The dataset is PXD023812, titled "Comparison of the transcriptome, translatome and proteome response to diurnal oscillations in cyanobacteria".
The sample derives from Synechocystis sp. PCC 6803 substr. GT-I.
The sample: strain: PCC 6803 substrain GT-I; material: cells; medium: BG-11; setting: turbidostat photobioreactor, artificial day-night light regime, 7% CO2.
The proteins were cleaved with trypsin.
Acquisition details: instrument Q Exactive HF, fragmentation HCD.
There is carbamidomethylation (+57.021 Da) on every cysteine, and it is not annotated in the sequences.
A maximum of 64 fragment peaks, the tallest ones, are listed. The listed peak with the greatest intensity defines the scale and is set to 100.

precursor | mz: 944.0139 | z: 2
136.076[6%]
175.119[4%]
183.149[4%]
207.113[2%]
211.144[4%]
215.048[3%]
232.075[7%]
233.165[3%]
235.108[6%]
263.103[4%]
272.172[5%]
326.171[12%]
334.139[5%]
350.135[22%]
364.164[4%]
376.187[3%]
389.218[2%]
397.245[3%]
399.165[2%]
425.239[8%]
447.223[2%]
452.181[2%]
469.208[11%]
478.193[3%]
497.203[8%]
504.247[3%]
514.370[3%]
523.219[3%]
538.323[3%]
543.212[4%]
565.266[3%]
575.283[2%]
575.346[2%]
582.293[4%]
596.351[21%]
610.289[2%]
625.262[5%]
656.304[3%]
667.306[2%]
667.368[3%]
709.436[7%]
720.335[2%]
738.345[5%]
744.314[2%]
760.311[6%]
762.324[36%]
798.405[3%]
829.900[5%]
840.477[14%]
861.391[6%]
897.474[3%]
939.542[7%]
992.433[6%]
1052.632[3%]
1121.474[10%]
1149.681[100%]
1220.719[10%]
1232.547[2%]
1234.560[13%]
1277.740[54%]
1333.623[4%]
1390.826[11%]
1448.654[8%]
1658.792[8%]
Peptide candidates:
- YADFIGAPLVMLPVQPR	firm, 99%
Mods: none
Matched intensity: 64%
Cleavages seen: 13 of 16
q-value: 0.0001
Taxon: Synechocystis sp.
Observed mass: 1886.013 Da
Identified fragments:
m/z 136.08: Imm-Y
m/z 175.12: y1
m/z 183.15: int PL-CO
m/z 207.11: a2
m/z 211.14: int PL
m/z 235.11: b2
m/z 263.10: int DF
m/z 272.17: y2
m/z 334.14: int ADF
m/z 350.14: b3
m/z 376.19: int DFI
m/z 389.22: int FIGA
m/z 447.22: int ADFI
m/z 469.21: a4
m/z 497.20: b4
m/z 575.35: y10 2+
m/z 582.29: a5
m/z 596.35: y5
m/z 610.29: b5
m/z 667.31: b6
m/z 709.44: y6
m/z 720.34: b7-H2O
m/z 738.35: b7
m/z 840.48: y7
m/z 939.54: y8
m/z 1052.63: y9
m/z 1149.68: y10
m/z 1220.72: y11
m/z 1277.74: y12
m/z 1390.83: y13